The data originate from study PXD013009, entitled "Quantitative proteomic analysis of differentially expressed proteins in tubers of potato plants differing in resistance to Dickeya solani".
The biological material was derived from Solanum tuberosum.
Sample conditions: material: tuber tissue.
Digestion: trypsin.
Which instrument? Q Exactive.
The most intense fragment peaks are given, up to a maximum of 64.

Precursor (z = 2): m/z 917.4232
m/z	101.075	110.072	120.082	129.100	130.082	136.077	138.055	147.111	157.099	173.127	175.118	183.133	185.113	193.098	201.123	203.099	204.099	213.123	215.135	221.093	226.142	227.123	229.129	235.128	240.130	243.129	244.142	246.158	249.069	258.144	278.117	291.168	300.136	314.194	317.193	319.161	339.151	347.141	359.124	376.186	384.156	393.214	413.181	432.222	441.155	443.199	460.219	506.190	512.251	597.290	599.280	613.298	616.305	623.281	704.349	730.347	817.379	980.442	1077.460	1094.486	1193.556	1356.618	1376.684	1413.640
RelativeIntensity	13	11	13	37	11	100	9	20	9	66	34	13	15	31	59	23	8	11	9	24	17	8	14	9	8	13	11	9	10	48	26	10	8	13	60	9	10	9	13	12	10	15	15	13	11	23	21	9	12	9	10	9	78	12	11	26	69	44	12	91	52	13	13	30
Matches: {"SLGYGYVNYSNPSDAAR": "confident, 99%"}
Modified residues: none | Molecular formula: C80H116N22O28 | Theoretical neutral mass: 1832.8329 Da | Share of listed intensity explained: 64% | Bond coverage: 14 of 16 | Measured neutral mass: 1832.832 Da | Order not fixed by the main ion series: S1-L2, P12-S13
Peak annotations:
175.118: y1
246.158: y2
317.193: y3
432.222: y4
616.305: y6
730.347: y7
817.379: y8
980.442: y9
1094.486: y10
1193.556: y11
1356.618: y12
1413.640: y13
201.123: b2
258.144: b3
229.129: y2-NH3
599.280: y6-NH3
1077.460: y10-NH3
460.219: b5-H2O
623.281: b6-H2O
173.127: a2
193.098: int GY-CO
221.093: int GY
384.156: int YGY
136.077: Imm-Y